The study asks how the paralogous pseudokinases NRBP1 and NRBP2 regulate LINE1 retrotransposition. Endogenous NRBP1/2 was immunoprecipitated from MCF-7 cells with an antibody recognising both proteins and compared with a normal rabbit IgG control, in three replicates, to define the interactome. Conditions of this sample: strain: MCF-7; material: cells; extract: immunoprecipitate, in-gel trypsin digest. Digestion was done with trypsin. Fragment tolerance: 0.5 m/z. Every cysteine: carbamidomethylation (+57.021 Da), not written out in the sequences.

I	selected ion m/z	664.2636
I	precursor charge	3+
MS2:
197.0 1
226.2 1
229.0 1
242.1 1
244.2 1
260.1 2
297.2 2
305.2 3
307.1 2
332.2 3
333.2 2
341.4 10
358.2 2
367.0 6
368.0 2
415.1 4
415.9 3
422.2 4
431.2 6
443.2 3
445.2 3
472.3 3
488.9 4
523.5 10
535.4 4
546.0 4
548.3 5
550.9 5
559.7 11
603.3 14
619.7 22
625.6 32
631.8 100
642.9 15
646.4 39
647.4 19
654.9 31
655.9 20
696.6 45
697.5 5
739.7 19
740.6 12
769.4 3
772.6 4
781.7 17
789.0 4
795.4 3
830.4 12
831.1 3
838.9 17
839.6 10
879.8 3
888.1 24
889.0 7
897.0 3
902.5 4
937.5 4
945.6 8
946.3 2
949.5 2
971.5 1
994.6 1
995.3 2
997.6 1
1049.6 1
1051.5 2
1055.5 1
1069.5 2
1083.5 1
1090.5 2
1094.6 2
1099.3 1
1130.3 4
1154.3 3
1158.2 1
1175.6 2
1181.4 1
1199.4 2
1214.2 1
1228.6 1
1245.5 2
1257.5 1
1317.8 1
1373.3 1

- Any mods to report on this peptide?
  Yes, it has phosphorylation on T4.

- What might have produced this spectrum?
  TDDT(+79.97)SGEDNDEKEAVASK 0.85; alternatively TDDTS(+79.97)GEDNDEKEAVASK 0.10

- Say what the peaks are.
  y3 (305.2), b3 (332.2), b4-98 (415.1), y9(2+) (488.9), y10(2+) (546.0), y11(2+) (603.3), prec-98(3+) (631.8), y13(2+) (696.6), y14(2+) (739.7), y15-98(2+) (781.7), y15(2+) or b16-98(2+) (830.4), y16-98(2+) (838.9), y16(2+) (888.1), y17(2+) (945.6), y10 (1090.5), b10 (1130.3)

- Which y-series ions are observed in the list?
  y3, y9, y10, y11, y13, y14, y16 and y17.